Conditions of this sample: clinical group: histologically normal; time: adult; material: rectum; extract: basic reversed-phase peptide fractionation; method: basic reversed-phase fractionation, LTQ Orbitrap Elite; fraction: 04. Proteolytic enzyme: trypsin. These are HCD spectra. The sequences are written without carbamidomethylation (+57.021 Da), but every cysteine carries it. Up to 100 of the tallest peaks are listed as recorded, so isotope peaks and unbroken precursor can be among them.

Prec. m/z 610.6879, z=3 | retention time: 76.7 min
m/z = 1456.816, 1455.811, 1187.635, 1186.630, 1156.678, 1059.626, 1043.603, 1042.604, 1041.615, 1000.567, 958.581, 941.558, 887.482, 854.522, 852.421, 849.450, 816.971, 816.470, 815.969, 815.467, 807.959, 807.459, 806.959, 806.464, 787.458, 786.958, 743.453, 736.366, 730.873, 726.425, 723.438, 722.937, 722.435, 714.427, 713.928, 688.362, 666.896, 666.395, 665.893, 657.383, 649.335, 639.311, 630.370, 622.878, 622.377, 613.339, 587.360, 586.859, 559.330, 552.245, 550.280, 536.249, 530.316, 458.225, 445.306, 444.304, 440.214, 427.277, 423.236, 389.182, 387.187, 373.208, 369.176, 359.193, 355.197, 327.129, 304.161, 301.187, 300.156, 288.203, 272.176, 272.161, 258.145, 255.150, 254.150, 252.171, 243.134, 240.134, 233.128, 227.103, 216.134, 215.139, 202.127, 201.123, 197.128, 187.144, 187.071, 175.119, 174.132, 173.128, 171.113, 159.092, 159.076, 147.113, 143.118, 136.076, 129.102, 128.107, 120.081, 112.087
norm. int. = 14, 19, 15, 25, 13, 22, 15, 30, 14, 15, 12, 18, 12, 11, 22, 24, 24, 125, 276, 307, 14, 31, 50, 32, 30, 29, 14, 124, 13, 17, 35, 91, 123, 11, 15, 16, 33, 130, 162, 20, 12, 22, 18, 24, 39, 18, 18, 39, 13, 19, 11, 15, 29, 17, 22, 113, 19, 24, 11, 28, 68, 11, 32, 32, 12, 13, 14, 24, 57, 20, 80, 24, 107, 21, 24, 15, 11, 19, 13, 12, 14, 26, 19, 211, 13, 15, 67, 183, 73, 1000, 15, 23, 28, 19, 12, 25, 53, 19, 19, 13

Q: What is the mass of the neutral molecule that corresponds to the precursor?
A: With 1.00728 as the proton mass, (m/z − 1.00728) × 3 = 1829.042 Da.

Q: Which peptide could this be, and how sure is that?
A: SLGEISALTSKLADLRR (very strong)

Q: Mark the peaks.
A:
* 112.087 = immonium R-NH3
* 143.118 = int. LG-CO
* 159.076 = int. SA
* 171.113 = int. LG
* 173.128 = a2+
* 174.132 = a2+ iso1
* 175.119 = y1+
* 187.071 = int. GE
* 187.144 = int. LT-CO
* 197.128 = int. LT-H2O
* 201.123 = b2+
* 202.127 = b2+ iso1
* 215.139 = int. LT
* 216.134 = int. SK
* 240.134 = b3-H2O+
* 243.134 = int. EI
* 254.150 = int. ISA-H2O
* 258.145 = b3+
* 272.161 = int. ISA
* 300.156 = int. LGE
* 359.193 = a4+
* 369.176 = b4-H2O+
* 373.208 = int. SALT
* 387.187 = b4+
* 427.277 = y3-NH3+
* 444.304 = y3+
* 445.306 = y3+ iso1
* 530.316 = y9++
* 559.330 = y4+
* 586.859 = y10++
* 587.360 = y10++ iso1
* 613.339 = y5-NH3+
* 622.377 = y11++
* 622.878 = y11++ iso1
* 630.370 = y5+
* 657.383 = y12-NH3++
* 665.893 = y12++
* 666.395 = y12++ iso1
* 666.896 = y12++ iso2
* 713.928 = y13-NH3++
* 714.427 = y13-NH3++ iso1
* 722.435 = y13++
* 722.937 = y13++ iso1
* 723.438 = y13++ iso2
* 726.425 = y6-NH3+
* 743.453 = y6+
* 786.958 = y14++
* 787.458 = y14++ iso1
* 806.464 = y15-H2O++
* 806.959 = y15-NH3++
* 807.459 = y15-NH3++ iso1
* 807.959 = y15-NH3++ iso2
* 815.467 = y15++
* 815.969 = y15++ iso1
* 816.470 = y15++ iso2
* 816.971 = y15++ iso3
* 854.522 = y7-NH3+
* 941.558 = y8-NH3+
* 958.581 = y8+
* 1041.615 = y9-H2O+
* 1042.604 = y9-NH3+
* 1043.603 = y9-NH3+ iso1
* 1059.626 = y9+